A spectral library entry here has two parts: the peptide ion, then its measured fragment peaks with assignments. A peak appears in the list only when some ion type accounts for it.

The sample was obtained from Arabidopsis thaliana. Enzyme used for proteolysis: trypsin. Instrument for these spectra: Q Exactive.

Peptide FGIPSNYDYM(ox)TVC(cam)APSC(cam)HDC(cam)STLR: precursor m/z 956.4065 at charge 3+
- 120.08 / 18 "F immonium"
- 133.04 / 8 "C(cam) immonium"
- 136.08 / 12 "Y immonium"
- 157.10 / 12 "int. PS-28"
- 169.10 / 9 "int. AP"
- 175.12 / 21 "y1"
- 185.09 / 15 "int. PS"
- 205.10 / 20 "b2"
- 278.12 / 7 "int. NY"
- 281.12 / 11 "int. PSN-18"
- 299.14 / 20 "int. PSN"
- 462.20 / 9 "int. PSNY"
- 577.23 / 28 "int. PSNYD"
- 616.76 / 44 "y10^2"
- 636.32 / 25 "y5"
- 652.28 / 18 "y11^2"
- 732.30 / 21 "y12^2"
- 740.29 / 8 "int. PSNYDY"
- 751.34 / 18 "y6"
- 781.83 / 10 "y13^2"
- 832.36 / 15 "y14^2"
- 850.68 / 13 "y21^3"
- 888.41 / 22 "y7"
- 987.41 / 14 "y16^2"
- 1012.92 / 6 "y17-64^2"
- 1044.92 / 13 "y17^2"
- 1048.44 / 12 "y8"
- 1126.46 / 7 "y18^2"
- 1135.47 / 14 "y9"
- 1183.47 / 9 "y19^2"
- 1226.99 / 6 "y20^2"
- 1232.52 / 100 "y10"
- 1243.52 / 8 "y21-64^2"
- 1275.51 / 10 "y21^2"
- 1276.02 / 18 "y21^2 iso1"
- 1303.56 / 31 "y11"
- 1463.59 / 52 "y12"
- 1562.65 / 11 "y13"
How sure: 0.99

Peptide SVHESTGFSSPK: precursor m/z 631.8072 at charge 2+
- 120.08 / 6 "F immonium"
- 129.10 / 50 "y1-18"
- 130.09 / 14 "y1-17"
- 147.11 / 37 "y1"
- 159.11 / 24 "a2"
- 226.15 / 18 "y2-18"
- 239.11 / 6 "int. HE-28"
- 244.17 / 62 "y2"
- 249.10 / 8 "int. HE-18"
- 267.11 / 25 "int. HE"
- 306.16 / 27 "b3-18"
- 324.17 / 41 "b3"
- 331.20 / 8 "y3"
- 453.21 / 5 "b4"
- 529.75 / 13 "y10-18^2"
- 538.76 / 100 "y10^2"
- 622.32 / 9 "y6"
- 723.37 / 9 "y7"
- 810.40 / 46 "y8"
- 921.44 / 6 "y9-18"
- 939.45 / 63 "y9"
- 1076.49 / 17 "y10"
How sure: 0.99

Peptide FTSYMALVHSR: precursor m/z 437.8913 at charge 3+
- 120.08 / 100 "F immonium"
- 136.08 / 30 "Y immonium"
- 157.13 / 7 "int. AL-28"
- 161.09 / 3 "int. TS-28"
- 175.12 / 12 "y1"
- 185.13 / 4 "int. AL"
- 189.09 / 3 "int. TS"
- 200.11 / 6 "y3^2"
- 203.09 / 5 "int. MA"
- 221.13 / 24 "a2"
- 223.11 / 43 "int. SY-28"
- 231.11 / 7 "b2-18"
- 237.14 / 3 "int. VH"
- 249.12 / 5 "b2"
- 249.64 / 3 "y4^2"
- 251.10 / 20 "int. SY"
- 262.15 / 9 "y2"
- 267.12 / 5 "int. YM-28"
- 295.11 / 4 "int. YM"
- 306.19 / 3 "y5^2"
- 316.17 / 3 "int. MAL"
- 334.14 / 6 "int. TSY-18"
- 341.70 / 6 "y6^2"
- 352.15 / 3 "int. TSY"
- 382.19 / 4 "y3-17"
- 399.21 / 28 "y3"
- 407.23 / 4 "y7^2"
- 453.18 / 3 "int. SYMA"
- 488.76 / 3 "y8^2"
- 498.28 / 28 "y4"
- 611.36 / 28 "y5"
- 665.38 / 3 "y6-17"
- 682.40 / 54 "y6"
- 813.44 / 36 "y7"
- 976.51 / 6 "y8"
How sure: 0.99

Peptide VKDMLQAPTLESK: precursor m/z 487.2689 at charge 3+
- 129.10 / 100 "y1-18"
- 130.09 / 34 "y1-17"
- 147.11 / 49 "y1"
- 234.15 / 30 "y2"
- 337.69 / 31 "y6^2"
- 345.18 / 17 "y3-18"
- 363.19 / 17 "y3"
- 441.24 / 18 "int. PTLE"
- 474.24 / 12 "b4"
- 476.28 / 22 "y4"
- 577.32 / 30 "y5"
- 674.38 / 82 "y6"
- 745.41 / 27 "y7"
How sure: 0.99

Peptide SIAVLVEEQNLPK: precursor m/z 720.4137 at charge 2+
- 129.10 / 7 "y1-18"
- 143.12 / 8 "int. AV-28"
- 147.11 / 7 "y1"
- 171.11 / 10 "int. AV"
- 173.13 / 64 "a2"
- 185.17 / 11 "int. VL-28"
- 201.12 / 67 "b2"
- 213.16 / 10 "int. VL"
- 244.17 / 38 "y2"
- 272.16 / 100 "b3"
- 284.20 / 8 "int. IAV"
- 343.24 / 9 "a4"
- 353.22 / 12 "b4-18"
- 371.23 / 33 "b4"
- 466.31 / 7 "b5-18"
- 484.31 / 7 "b5"
- 728.40 / 13 "y6"
- 857.44 / 36 "y7"
- 956.51 / 56 "y8"
- 1069.60 / 38 "y9"
- 1168.67 / 10 "y10"
How sure: 0.99